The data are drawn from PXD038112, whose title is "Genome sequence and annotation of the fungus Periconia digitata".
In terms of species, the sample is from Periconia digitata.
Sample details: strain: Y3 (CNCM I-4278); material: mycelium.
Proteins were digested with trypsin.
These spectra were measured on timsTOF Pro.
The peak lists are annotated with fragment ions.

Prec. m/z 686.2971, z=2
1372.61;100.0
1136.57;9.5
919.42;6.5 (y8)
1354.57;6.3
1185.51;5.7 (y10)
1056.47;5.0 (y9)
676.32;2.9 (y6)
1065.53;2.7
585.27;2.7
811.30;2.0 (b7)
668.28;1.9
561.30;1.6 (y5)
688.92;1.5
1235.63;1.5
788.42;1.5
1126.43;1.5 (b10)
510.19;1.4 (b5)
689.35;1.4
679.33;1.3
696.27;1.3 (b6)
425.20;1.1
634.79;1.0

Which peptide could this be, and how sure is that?
* ADEHGWDVTDAR	firm, 99%

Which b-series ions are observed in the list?
b5, b6, b7 and b10.

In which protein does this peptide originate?
Elongation factor 2 (PDIGIT_LOCUS278, A0A9W4XJB9), residues 620 to 631.